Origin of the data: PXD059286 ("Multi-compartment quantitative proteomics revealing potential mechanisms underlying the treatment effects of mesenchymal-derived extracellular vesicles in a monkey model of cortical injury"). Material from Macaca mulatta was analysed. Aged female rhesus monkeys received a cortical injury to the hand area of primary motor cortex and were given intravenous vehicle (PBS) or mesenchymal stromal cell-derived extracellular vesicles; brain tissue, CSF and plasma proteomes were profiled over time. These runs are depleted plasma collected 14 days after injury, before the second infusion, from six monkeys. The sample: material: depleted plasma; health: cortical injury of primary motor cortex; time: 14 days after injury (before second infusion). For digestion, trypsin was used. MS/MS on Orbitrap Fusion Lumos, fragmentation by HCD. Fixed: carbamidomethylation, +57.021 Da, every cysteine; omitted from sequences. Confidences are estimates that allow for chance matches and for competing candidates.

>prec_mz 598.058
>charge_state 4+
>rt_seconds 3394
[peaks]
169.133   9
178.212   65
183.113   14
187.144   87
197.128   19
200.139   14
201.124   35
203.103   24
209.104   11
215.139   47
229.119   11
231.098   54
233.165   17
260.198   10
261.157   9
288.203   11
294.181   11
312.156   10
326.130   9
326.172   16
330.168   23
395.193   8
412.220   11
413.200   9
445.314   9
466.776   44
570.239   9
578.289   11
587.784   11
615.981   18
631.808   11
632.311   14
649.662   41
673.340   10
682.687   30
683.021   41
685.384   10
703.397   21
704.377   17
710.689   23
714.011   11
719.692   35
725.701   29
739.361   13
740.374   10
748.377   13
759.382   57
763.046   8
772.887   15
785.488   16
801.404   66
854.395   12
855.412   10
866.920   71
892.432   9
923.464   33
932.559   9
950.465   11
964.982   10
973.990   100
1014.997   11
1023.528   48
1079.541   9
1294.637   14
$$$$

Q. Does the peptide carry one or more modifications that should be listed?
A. Modifications to report: none.

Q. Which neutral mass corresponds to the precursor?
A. Take the m/z, subtract 1.00728, multiply what remains by 4, and you get 2388.203 Da.

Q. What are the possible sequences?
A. ITEVTLMGHLSCDTKEEGKIK, high, 99%

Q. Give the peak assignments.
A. 260.20 y(2), 445.31 y(4), 703.40 y(6), 466.78 y(8)²⁺, 1294.64 y(11), 772.89 y(13)²⁺, 801.40 y(14)²⁺, 866.92 y(15)²⁺, 578.29 y(15)³⁺, 923.46 y(16)²⁺, 615.98 y(16)³⁺, 973.99 y(17)²⁺, 649.66 y(17)³⁺, 1023.53 y(18)²⁺, 682.69 y(18)³⁺, 725.70 y(19)³⁺, 759.38 y(20)³⁺, 215.14 b(2), 710.69 b(19)³⁺, 748.38 b(20)³⁺, 685.38 y(6)-H2O, 964.98 y(17)-H2O²⁺, 1079.54 y(19)-NH3²⁺, 197.13 b(2)-H2O, 326.17 b(3)-H2O, 187.14 a(2), 183.11 int(VT-H2O), 201.12 int(VT), 203.10 int(TE-CO), 229.12 int(EV), 231.10 int(TE), 312.16 int(TEV-H2O), 326.13 int(MGH), 330.17 int(TEV), 683.02 y(18)³⁺ iso1

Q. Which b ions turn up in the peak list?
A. b2, b19 and b20.

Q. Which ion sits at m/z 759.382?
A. mz=759.382; ion=y(20)³⁺; description=the last 20 residues (TEVTLMGHLSCDTKEEGKIK), charge 3+

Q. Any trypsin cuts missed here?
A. 2, C-terminal to K15 and K19.

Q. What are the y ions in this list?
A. y2, y4, y6, y8, y11, y13, y14, y15, y16, y17, y18, y19 and y20.